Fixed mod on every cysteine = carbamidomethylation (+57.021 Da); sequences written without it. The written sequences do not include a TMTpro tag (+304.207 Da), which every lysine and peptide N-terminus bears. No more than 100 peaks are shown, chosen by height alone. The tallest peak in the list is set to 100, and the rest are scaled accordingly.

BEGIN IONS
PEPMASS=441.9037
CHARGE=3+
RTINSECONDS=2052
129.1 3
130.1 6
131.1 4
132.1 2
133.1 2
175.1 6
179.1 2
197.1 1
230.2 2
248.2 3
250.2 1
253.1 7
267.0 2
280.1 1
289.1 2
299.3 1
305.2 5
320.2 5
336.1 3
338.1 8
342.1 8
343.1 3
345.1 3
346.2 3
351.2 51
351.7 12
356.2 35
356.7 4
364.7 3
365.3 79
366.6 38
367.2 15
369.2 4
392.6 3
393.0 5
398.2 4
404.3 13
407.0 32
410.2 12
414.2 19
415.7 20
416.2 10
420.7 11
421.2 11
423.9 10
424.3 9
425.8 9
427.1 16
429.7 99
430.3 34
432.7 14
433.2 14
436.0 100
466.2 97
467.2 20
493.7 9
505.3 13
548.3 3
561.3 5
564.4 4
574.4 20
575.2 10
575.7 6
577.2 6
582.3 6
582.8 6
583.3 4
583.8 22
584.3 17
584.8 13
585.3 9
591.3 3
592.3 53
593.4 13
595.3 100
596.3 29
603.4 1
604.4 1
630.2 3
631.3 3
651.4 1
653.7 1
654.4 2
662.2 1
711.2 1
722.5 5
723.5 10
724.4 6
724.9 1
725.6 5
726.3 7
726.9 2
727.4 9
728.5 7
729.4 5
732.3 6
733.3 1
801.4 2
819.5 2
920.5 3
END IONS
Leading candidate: VTSHEGAYR - secure, 99%
Mods: only the fixed ones | Bonds covered: 7 of 8 | Protein: Beta-lactamase-like (KY5_0131, A0A291Q0F0) | Location: 276-284 | Observed mass: 1322.689 Da
Peak assignments:
175.1: y1
338.1: y2
356.2: b4-H2O(2+)
365.3: b4(2+)
366.6: y6(2+)
404.3: b1
410.2: y7(2+)
420.7: b5-H2O(2+)
429.7: b5(2+)
436.0: precursor-H2O(3+)
466.2: y4
467.2: y4+i
493.7: b7(2+)
505.3: b2
564.4: a3
574.4: b3-H2O
592.3: b3
593.4: b3+i
595.3: y5
596.3: y5+i
732.3: y6
733.3: y6+i
819.5: y7
920.5: y8

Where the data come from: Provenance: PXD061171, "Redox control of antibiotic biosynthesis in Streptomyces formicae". Taxon: Streptomyces formicae. Sample details: material: whole-cell biomass; medium: SFM agar; time: 5 days growth. Enzyme: trypsin. Fragmentation was carried out by CID, with Orbitrap Eclipse as the instrument. The fragment scans are low resolution (about ±0.5 m/z).